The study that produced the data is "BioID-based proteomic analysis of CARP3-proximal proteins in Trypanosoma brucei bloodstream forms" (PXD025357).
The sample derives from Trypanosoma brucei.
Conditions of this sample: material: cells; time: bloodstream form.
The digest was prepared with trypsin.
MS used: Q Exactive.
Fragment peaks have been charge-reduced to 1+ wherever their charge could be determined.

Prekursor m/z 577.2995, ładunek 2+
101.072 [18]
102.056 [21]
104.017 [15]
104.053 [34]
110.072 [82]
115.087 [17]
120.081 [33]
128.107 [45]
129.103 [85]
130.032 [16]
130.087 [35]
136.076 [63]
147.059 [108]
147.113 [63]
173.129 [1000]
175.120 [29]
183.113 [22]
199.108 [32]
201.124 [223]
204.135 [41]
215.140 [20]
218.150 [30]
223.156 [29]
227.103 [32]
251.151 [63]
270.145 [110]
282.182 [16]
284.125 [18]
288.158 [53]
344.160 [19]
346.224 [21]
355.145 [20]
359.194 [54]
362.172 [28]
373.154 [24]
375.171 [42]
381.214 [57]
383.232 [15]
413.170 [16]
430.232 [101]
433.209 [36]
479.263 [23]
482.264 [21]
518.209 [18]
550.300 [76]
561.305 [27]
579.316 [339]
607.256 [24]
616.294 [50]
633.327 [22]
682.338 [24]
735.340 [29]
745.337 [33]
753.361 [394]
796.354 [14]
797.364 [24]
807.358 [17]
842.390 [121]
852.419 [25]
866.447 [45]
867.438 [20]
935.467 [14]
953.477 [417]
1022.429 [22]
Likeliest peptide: SISIC[+71.0371]PTYAK 0.90
PTMs: propionamide on C5
Explained intensity: 70%
Bond coverage: 8 of 9
Protein: STI1 domain-containing protein (Tb06.4F7.320, Q585Z8)
Position in protein: 198-207
Taxon: Trypanosoma brucei
Measured neutral mass: 1152.584 Da
Order not shown by the fragments: S1-I2
Assigned peaks: 129.103: y1-H2O; 130.087: y1-NH3; 136.076: Y immonium; 147.113: y1; 173.129: a2; 183.113: b2-H2O; 199.108: int PT; 201.124: b2; 218.150: y2; 270.145: b3-H2O; 288.158: b3; 344.160: int PTY-H2O; 355.145: int C[+71.0371]PT-H2O; 362.172: int PTY; 373.154: int C[+71.0371]PT; 375.171: int SIC[+71.0371]; 381.214: y3; 383.232: b4-H2O; 433.209: int PTYA; 482.264: y4; 561.305: y5-H2O; 579.316: y5; 753.361: y6; 866.447: y7; 935.467: y8-H2O; 953.477: y8